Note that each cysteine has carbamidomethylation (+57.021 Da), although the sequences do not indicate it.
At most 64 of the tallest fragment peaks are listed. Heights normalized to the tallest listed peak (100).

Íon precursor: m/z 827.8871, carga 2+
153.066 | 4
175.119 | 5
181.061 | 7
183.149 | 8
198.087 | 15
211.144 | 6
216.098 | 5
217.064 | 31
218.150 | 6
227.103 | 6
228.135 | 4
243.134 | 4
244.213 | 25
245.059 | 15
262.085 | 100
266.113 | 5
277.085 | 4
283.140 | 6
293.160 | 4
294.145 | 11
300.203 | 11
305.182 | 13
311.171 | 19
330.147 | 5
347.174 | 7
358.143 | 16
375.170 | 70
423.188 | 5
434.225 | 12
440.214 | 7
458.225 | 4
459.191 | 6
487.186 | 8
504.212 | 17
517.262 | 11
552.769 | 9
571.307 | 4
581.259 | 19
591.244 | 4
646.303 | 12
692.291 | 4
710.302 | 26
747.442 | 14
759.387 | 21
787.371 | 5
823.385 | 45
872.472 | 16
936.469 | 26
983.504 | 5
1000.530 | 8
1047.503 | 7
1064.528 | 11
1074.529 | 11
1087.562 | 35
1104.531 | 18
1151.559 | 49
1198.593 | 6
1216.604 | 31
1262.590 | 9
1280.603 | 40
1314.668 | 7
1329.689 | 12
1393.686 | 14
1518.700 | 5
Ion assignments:
y2+ +AK: 218.15
y3+ +S: 305.18
y4+ +E: 434.23
y5+ +M(+15.99): 581.26
y6+ +E: 710.30
y7+ +L: 823.39
y8+ +I: 936.47
y9+ +Q: 1064.53
y10+ +S: 1151.56
y11+ +E: 1280.60
y12+ +L: 1393.69
b2+ +M(+15.99)N: 262.09
b3+ +L: 375.17
b4+ +E: 504.21
b5+ +S: 591.24
y5-CH4SO+: 517.26
y6-CH4SO+: 646.30
y6-H2O+: 692.29
y7-CH4SO+: 759.39
y8-CH4SO+: 872.47
y9-CH4SO+: 1000.53
y9-NH3+: 1047.50
y10-CH4SO+: 1087.56
y11-CH4SO+: 1216.60
y11-H2O+: 1262.59
y12-CH4SO+: 1329.69
b2-CH4SO+: 198.09
b2-NH3+: 245.06
b3-CH4SO+: 311.17
b3-NH3+: 358.14
b4-CH4SO+: 440.21
b4-NH3+: 487.19
a3+: 347.17
int. SQ: 216.10
int. NL: 228.14
int. LE: 243.13
int. EM(+15.99): 277.09
int. LESQ: 458.23
Putative peptide: M(+15.99)NLESQILEM(+15.99)ESAK
Reliability: confident, 99%
Calculated monoisotopic mass: 1653.7590 Da
Bond coverage: 11 of 13
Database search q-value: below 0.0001
From protein: SNF7 family protein (EHI_169820, C4M1A5)
Protein positions: 75-88
Neutral mass: 1653.760 Da
Residues whose order the peaks leave open: M1-N2, A13-K14

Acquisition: The analysed material came from Entamoeba histolytica HM-1:IMSS. DSP crosslinking, anti-HA agarose immunoprecipitation, HA-peptide elution; SP3 cleanup, reduction/alkylation, on-bead trypsin digestion; nanoLC C18 reverse-phase, Orbitrap Fusion Lumos DDA with HCD; Mascot/Scaffold search. Sample conditions: strain: HM-1:IMSS; material: trophozoites; genotype: empty vector (pEhEx-HA mock); treatment: DSP crosslinking; medium: BIS medium; extract: anti-HA co-immunoprecipitation eluate. The protease used was trypsin. Spectra were acquired on Orbitrap Fusion Lumos.